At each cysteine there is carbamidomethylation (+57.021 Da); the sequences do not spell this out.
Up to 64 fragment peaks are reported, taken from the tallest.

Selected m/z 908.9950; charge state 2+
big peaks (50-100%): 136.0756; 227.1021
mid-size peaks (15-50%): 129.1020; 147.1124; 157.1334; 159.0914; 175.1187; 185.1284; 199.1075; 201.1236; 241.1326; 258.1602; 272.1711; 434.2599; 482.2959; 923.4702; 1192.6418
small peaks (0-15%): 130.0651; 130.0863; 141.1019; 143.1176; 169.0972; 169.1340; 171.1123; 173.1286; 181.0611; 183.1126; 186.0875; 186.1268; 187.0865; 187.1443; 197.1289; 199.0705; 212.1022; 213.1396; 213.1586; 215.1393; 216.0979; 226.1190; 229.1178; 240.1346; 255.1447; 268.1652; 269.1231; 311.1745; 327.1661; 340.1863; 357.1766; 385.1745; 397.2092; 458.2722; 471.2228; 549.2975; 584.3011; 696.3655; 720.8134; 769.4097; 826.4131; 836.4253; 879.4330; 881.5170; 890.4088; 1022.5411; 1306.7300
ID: WVPEIGLVSSSLDSSIK
Confidence in the match: good, 90%
Other candidates: none
PTMs: none | Formula: C82H133N19O27 | Calculated mass: 1815.9618 Da | Share of listed intensity explained: 22% | Bond coverage: 7 of 16 | From protein: EF-hand domain-containing protein (CHLRE_13g562800v5, A0A2K3CZ36) | Position in protein: 267-283 | Protein's organism: Chlamydomonas reinhardtii | Precursor neutral mass: 1815.975 Da | Order not fixed by the main ion series: W1-I5, G6-L7, S10-L12, S14-I16
Peak labels: y1-H2O (129.1020) | y1-NH3 (130.0863) | y1 (147.1124) | W immonium (159.0914) | a2 (258.1602) | y4 (434.2599) | y5 (549.2975) | y8 (836.4253) | y9 (923.4702) | y10 (1022.5411) | y12 (1192.6418)

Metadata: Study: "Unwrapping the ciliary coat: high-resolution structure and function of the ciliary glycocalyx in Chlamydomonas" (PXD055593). The sample derives from Chlamydomonas reinhardtii. Experimental condition: strain: M32; genotype: wild type; material: isolated cilia. Protease: trypsin. The instrument in this experiment was Q Exactive HF; ions were fragmented by HCD.